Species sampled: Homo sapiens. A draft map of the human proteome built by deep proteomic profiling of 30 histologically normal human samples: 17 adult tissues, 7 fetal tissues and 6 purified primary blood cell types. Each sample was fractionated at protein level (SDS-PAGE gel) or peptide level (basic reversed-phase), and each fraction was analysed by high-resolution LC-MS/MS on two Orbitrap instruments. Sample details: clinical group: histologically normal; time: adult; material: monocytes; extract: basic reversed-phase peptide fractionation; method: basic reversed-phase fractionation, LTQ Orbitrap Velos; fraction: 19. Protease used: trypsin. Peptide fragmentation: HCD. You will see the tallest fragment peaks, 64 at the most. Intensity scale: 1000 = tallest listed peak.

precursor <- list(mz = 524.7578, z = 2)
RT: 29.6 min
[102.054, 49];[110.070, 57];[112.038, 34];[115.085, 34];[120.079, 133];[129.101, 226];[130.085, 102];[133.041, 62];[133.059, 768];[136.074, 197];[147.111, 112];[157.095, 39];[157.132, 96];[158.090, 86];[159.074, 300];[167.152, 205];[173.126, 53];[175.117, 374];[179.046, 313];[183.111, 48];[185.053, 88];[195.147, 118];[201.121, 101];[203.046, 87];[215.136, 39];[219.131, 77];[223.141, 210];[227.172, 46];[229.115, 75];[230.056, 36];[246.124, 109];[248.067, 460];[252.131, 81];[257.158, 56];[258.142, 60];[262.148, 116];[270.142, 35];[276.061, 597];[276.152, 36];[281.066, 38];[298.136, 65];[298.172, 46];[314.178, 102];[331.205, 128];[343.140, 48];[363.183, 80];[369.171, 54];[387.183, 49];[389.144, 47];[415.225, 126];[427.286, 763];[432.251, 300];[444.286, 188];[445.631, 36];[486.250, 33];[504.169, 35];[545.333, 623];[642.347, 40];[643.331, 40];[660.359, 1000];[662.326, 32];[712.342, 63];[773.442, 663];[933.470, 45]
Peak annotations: [(129.101, "GV-CO internal"), (133.041, "imm(C(cam))"), (157.095, "GV internal"), (158.090, "y1-NH3"), (159.074, "TG internal"), (175.117, "y1"), (201.121, "ID-CO internal"), (215.136, "IT internal"), (229.115, "ID internal"), (248.067, "a2"), (257.158, "y2-NH3"), (258.142, "TGV internal"), (276.061, "b2"), (314.178, "y3-NH3"), (331.205, "y3"), (387.183, "DITG internal"), (389.144, "b3"), (415.225, "y4-NH3"), (432.251, "y4"), (504.169, "b4"), (545.333, "y5"), (642.347, "y6-H2O"), (643.331, "y6-NH3"), (660.359, "y6"), (773.442, "y7"), (933.470, "y8")]
Match: N(deam)C(cam)IDITGVR - 0.99
PTMs: deamidation on N1 and carbamidomethylation on C2
Chemical formula: C42H73N13O16S
Precursor mass error: -0.8 ppm
Intensity explained: 55%
Observed mass: 1047.501 Da